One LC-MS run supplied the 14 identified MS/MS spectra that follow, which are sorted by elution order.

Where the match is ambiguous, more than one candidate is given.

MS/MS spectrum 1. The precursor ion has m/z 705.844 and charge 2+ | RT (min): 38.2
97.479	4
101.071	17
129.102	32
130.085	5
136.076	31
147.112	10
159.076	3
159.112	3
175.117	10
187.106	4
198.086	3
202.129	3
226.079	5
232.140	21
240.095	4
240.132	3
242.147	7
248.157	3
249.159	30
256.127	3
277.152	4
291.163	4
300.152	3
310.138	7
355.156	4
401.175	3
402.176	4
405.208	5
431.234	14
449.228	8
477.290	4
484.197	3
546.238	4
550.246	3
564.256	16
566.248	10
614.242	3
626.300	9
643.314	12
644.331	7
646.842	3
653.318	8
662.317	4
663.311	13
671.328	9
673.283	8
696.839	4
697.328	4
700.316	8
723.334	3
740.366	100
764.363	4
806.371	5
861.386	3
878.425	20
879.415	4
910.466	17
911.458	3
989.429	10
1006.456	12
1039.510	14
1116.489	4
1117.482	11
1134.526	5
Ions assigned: 101.071: immonium Q, 129.102: y1-H2O, 130.085: y1-NH3, 136.076: immonium Y, 147.112: y1, 248.157: y2, 249.159: a2, 277.152: b2, 405.208: b3, 449.228: y4, 546.238: y5-H2O, 564.256: y5, 663.311: y6, 696.839: prec-H2O++, 697.328: prec-NH3++, 764.363: y7, 861.386: y8-NH3, 878.425: y8, 989.429: y9-NH3, 1006.456: y9, 1117.482: y10-NH3, 1134.526: y10
Proposed peptide: YLQQNTVDNSTK
ID confidence: 99%
Mods: none
Share of listed intensity explained: 41%
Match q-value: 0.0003

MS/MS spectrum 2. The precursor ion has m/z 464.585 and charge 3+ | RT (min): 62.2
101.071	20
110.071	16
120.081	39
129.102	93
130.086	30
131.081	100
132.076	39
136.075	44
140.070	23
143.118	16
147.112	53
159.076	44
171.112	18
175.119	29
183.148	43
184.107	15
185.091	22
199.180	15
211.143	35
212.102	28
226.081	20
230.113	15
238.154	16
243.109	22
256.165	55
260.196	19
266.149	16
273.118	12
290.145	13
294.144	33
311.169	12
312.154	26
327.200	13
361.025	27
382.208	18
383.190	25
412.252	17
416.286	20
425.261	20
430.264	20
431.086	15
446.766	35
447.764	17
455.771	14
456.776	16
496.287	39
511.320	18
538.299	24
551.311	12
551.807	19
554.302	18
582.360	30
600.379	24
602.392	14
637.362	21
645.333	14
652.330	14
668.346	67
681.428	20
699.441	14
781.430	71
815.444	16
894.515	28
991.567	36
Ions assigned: 101.071: immonium Q, 110.071: immonium H, 131.081: a2, 159.076: b2, 175.119: y1, 273.118: b3, 425.261: y3, 447.764: y7++, 496.287: y8++, 551.311: y9-H2O++, 551.807: y9-NH3++, 554.302: y4, 668.346: y5, 781.430: y6, 894.515: y7, 991.567: y8
Proposed peptide: SANQPLINEHLR
ID confidence: 99%
Mods: none
Share of listed intensity explained: 32%
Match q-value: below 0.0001

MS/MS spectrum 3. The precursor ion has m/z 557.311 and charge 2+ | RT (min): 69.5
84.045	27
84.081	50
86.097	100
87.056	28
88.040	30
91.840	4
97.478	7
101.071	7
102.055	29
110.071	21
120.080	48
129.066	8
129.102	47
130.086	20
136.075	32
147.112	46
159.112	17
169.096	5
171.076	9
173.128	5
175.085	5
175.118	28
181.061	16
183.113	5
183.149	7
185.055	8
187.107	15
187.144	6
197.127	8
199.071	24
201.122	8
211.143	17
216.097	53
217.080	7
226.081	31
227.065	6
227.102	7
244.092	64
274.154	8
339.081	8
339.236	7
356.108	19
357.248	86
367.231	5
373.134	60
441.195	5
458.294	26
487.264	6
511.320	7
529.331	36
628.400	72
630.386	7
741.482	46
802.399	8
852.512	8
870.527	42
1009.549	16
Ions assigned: 84.045: immonium E-H2O, 84.081: immonium K-NH3, 86.097: immonium L/I, 87.056: a1, 102.055: immonium E, 129.102: y1-H2O, 130.086: y1-NH3, 147.112: y1, 183.149: internal PI-CO, 211.143: internal PI, 216.097: a2, 226.081: b2-H2O, 227.065: b2-NH3, 244.092: b2, 339.236: y3-H2O, 356.108: b3-NH3, 357.248: y3, 373.134: b3, 458.294: y4, 511.320: y5-H2O, 529.331: y5, 628.400: y6, 741.482: y7, 852.512: y8-H2O, 870.527: y8
Proposed peptide: NEEIVATPIK
ID confidence: 99%
Mods: none
Share of listed intensity explained: 70%
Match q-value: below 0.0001

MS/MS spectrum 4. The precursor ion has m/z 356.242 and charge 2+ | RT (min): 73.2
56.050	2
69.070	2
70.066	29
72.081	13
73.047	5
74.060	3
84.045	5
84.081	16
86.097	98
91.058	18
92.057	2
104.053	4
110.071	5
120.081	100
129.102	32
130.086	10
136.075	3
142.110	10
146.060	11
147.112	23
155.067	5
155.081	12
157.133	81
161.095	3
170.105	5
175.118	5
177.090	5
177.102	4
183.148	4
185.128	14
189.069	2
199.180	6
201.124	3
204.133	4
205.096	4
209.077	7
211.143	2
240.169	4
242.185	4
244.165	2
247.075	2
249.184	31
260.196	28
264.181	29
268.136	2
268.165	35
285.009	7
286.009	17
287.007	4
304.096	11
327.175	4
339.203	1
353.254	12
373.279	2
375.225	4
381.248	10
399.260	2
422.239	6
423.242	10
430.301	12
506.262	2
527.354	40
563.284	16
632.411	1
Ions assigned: 70.066: immonium P, 84.081: immonium K-NH3, 86.097: immonium L/I, 129.102: y1-H2O, 130.086: y1-NH3, 147.112: y1, 155.081: internal PG, 157.133: a2, 183.148: internal IP-CO, 185.128: b2, 211.143: internal IP, 242.185: y2-H2O, 260.196: y2, 264.181: y5++, 268.165: internal IPG, 339.203: b4, 373.279: y3, 381.248: internal IPGI, 430.301: y4, 527.354: y5
Proposed peptide: AIPGIIK
ID confidence: 98%
Mods: none
Share of listed intensity explained: 56%
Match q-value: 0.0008

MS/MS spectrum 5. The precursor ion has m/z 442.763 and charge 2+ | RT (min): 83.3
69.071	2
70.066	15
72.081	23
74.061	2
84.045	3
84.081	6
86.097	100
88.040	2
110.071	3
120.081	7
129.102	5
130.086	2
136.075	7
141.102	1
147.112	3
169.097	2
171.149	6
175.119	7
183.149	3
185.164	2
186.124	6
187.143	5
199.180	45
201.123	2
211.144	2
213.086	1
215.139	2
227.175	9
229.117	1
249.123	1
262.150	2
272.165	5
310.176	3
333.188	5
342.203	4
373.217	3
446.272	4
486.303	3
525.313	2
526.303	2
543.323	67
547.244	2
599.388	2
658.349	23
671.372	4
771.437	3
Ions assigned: 70.066: immonium P, 86.097: immonium L/I, 88.040: immonium D, 175.119: y1, 183.149: internal PL-CO, 199.180: a2, 201.123: internal ID-CO, 211.144: internal PL, 213.086: internal DP, 227.175: b2, 229.117: internal ID, 262.150: y2, 272.165: y5++, 333.188: y3, 342.203: b3, 446.272: y4, 525.313: y5-H2O, 543.323: y5, 658.349: y6, 771.437: y7
Proposed peptide: IIDPLASR
ID confidence: 99%
Mods: none
Share of listed intensity explained: 74%
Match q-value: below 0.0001

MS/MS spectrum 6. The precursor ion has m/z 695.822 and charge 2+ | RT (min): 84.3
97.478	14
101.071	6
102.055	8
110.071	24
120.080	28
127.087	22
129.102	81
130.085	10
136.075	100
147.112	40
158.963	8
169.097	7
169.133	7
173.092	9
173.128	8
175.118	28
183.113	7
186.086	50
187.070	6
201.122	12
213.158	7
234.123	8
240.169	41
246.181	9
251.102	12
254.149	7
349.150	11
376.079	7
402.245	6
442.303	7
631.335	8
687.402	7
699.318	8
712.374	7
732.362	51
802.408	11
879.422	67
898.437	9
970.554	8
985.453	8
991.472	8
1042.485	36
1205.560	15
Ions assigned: 102.055: immonium E, 120.080: immonium F, 136.075: immonium Y, 175.118: y1, 186.086: b2, 349.150: b3, 402.245: y3, 732.362: y6, 879.422: y7, 1042.485: y8, 1205.560: y9
Proposed peptide: ANYYFSNENLR
ID confidence: 99%
Mods: none
Share of listed intensity explained: 48%
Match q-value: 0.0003

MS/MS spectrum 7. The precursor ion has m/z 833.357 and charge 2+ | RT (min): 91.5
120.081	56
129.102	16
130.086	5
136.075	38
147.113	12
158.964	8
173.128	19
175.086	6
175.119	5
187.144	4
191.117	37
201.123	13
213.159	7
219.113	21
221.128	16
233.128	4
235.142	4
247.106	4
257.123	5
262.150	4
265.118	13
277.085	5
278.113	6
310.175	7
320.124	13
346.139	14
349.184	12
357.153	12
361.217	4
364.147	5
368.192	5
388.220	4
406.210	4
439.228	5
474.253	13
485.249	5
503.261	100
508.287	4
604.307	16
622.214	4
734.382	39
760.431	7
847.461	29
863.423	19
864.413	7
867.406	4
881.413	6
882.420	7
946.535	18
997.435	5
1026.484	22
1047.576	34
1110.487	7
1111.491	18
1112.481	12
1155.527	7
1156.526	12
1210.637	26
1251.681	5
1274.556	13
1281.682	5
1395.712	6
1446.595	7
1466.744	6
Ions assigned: 120.081: immonium F, 136.075: immonium Y, 175.119: y1, 262.150: y2, 265.118: a2, 346.139: b3-H2O, 361.217: y3, 364.147: b3, 508.287: y4, 622.214: b5-H2O, 734.382: y6, 863.423: y7, 1026.484: y8, 1155.527: y9
Proposed peptide: EYAM[Oxidation]EYEPEFVSR
ID confidence: 99%
Mods: oxidation on M4
Share of listed intensity explained: 27%
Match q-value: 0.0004

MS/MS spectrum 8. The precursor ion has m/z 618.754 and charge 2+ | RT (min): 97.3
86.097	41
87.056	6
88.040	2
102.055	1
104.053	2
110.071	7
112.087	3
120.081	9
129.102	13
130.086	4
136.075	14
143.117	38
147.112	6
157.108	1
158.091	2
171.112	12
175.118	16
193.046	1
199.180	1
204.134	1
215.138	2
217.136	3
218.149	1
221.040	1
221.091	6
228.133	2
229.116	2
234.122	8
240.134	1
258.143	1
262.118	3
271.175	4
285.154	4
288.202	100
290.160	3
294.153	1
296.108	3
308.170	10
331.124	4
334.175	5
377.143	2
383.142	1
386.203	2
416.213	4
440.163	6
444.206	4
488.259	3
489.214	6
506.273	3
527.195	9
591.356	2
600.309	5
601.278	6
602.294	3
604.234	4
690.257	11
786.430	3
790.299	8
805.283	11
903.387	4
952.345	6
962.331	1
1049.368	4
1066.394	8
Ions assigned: 86.097: immonium L/I, 87.056: immonium N, 88.040: immonium D, 120.081: immonium F, 129.102: y1-H2O, 130.086: y1-NH3, 136.075: immonium Y, 143.117: a2, 147.112: y1, 171.112: b2, 228.133: internal IN, 234.122: internal NF-CO, 262.118: internal NF, 285.154: b3, 296.108: y2, 377.143: internal NFD, 383.142: y3, 440.163: y4, 527.195: y5, 690.257: y6, 805.283: y7, 952.345: y8, 1049.368: y9-NH3, 1066.394: y9
Proposed peptide: GINFDYSGSC[Methylthio]K
ID confidence: 99%
Mods: methylthio (MMTS) blocking on C10
Share of listed intensity explained: 49%
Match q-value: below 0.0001

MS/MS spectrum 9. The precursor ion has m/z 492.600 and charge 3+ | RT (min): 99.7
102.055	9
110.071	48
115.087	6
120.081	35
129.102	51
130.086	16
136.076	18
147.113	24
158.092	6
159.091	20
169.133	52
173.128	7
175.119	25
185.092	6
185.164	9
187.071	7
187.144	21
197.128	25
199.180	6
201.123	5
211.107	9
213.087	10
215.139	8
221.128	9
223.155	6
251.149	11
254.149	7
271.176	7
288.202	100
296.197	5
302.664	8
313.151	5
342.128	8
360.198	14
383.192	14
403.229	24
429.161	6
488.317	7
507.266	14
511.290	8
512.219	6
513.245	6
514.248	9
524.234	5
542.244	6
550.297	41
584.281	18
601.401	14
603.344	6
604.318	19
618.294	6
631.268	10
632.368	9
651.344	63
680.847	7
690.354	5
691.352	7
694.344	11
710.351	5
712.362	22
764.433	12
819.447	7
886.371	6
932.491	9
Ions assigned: 102.055: immonium E, 120.081: immonium F, 158.092: y1-NH3, 175.119: y1, 254.149: internal PVG, 271.176: y2-NH3, 288.202: y2, 313.151: b3-NH3, 383.192: internal PVGE, 403.229: y3, 550.297: y4, 651.344: y5, 694.344: b7-H2O, 712.362: b7, 764.433: y6, 932.491: y8-H2O
Proposed peptide: NSKPVGELTFDLR
ID confidence: 99%
Mods: none
Share of listed intensity explained: 40%
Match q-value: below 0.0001

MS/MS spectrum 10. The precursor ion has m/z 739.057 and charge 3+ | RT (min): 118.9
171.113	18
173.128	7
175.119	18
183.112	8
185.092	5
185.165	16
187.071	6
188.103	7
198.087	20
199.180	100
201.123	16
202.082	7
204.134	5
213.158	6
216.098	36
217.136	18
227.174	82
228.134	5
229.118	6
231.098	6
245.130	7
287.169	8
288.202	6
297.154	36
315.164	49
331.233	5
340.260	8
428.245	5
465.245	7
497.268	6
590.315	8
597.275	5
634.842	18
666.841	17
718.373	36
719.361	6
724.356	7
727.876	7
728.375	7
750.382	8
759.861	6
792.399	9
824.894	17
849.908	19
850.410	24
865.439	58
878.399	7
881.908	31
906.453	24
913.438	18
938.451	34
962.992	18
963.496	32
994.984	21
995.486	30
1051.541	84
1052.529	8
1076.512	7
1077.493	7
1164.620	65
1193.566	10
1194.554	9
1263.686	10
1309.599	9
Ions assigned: 175.119: y1, 199.180: a2, 227.174: b2, 340.260: b3, 634.842: y12-CH4SO++, 666.841: y12++, 724.356: y13++, 849.908: y16-CH4SO++, 850.410: y16-CH4SO++ 13C, 881.908: y16++, 906.453: y17-CH4SO++, 938.451: y17++, 962.992: y18-CH4SO++, 963.496: y18-CH4SO++ 13C, 994.984: y18++, 995.486: y18++ 13C, 1051.541: y19++
Proposed peptide: LIILDEADAM[Oxidation]TNAAQNALRR
ID confidence: 90%
Mods: oxidation on M10
Share of listed intensity explained: 47%
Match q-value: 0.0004

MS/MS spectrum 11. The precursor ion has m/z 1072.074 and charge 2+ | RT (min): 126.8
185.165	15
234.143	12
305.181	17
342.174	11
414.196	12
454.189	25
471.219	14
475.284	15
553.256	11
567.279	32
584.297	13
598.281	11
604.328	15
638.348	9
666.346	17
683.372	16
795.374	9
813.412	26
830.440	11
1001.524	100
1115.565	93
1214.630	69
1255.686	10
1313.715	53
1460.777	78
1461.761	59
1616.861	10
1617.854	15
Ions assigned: 185.165: a2, 234.143: y2, 305.181: y3, 342.174: internal NAGV, 414.196: internal VENA, 475.284: y5, 567.279: b6-NH3, 584.297: b6, 598.281: internal PSNVEA, 604.328: y6, 666.346: b7-NH3, 683.372: b7, 813.412: b8-NH3, 830.440: b8, 1001.524: y10, 1115.565: y11, 1214.630: y12, 1313.715: y13, 1460.777: y14, 1616.861: y16, 1617.854: y16 13C
Proposed peptide: IVENAGVFVVNPSNVEAVASK
ID confidence: 99%
Mods: none
Share of listed intensity explained: 82%
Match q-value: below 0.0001

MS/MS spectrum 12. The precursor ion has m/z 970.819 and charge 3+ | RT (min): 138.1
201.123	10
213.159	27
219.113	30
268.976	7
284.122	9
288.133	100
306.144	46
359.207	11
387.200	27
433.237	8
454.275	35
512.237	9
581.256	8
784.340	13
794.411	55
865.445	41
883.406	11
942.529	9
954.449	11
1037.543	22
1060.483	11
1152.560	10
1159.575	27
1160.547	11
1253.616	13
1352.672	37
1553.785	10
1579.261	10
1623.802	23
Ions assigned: 201.123: internal LS, 219.113: b2, 284.122: internal PAD, 288.133: b3-H2O, 306.144: b3, 387.200: b4-H2O, 454.275: y4, 794.411: y7, 865.445: y8, 1037.543: y10, 1060.483: b11, 1152.560: y11, 1253.616: y25++, 1352.672: y13, 1623.802: y16
Proposed peptide: AFSVPADDLSGQVASLSLDTAAPQDHGLK
ID confidence: 90%
Mods: none
Share of listed intensity explained: 73%
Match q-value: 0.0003

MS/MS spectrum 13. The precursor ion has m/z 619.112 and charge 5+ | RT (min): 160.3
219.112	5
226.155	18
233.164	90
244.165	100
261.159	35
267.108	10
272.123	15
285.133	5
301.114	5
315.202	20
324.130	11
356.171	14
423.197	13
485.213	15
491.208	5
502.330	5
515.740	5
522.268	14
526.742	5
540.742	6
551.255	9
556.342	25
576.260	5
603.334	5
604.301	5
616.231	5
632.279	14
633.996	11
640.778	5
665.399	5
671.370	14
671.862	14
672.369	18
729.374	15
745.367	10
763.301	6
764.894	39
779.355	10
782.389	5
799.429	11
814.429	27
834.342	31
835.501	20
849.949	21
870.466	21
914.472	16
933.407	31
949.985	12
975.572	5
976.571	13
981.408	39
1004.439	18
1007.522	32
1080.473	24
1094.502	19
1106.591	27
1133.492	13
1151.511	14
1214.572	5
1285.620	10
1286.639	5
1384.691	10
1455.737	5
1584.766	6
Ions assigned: 219.112: internal FA, 226.155: y2-H2O, 233.164: a2, 244.165: y2, 261.159: b2, 267.108: internal HE, 272.123: internal AEA, 285.133: internal FH, 301.114: internal QDG, 315.202: y3, 324.130: internal ADH, 356.171: internal AFH, 423.197: internal VADH, 485.213: internal AFHE, 556.342: y6, 603.334: y12++, 671.370: y7, 671.862: y13++, 672.369: y13++ 13C, 729.374: y14++, 745.367: b6, 764.894: y15++, 799.429: y8, 814.429: y16++, 849.949: y17++, 870.466: y9, 914.472: y18++, 949.985: y19++, 1007.522: y10, 1094.502: b9, 1106.591: y11
Proposed peptide: IFAFHEFSDVAEAVADHVVHAQDGALAPK
ID confidence: 99%
Mods: none
Share of listed intensity explained: 65%
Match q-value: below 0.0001

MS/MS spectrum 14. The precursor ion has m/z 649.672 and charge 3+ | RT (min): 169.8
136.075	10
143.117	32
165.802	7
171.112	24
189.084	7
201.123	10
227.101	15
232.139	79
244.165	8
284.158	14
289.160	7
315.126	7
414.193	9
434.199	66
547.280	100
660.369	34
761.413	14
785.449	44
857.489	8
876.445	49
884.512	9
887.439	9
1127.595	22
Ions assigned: 143.117: internal IG-CO, 171.112: internal IG, 189.084: b2, 201.123: internal SL, 232.139: y2, 284.158: b3-H2O, 434.199: y4, 547.280: y5, 660.369: y6, 761.413: y7, 876.445: y8, 887.439: b9
Proposed peptide: STIGNSLVDALDTLISDGR
ID confidence: 90%
Mods: none
Share of listed intensity explained: 75%
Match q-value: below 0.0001

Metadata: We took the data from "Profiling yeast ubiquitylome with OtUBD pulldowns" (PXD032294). Sample source (organism): Saccharomyces cerevisiae. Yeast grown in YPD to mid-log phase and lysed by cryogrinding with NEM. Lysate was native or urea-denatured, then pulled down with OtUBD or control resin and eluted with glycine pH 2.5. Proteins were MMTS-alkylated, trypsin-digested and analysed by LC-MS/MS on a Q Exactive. The sample: material: whole cell lysate, affinity pulldown eluate; medium: YPD; time: mid-exponential phase. Digested with trypsin. The instrument in this experiment was Q Exactive.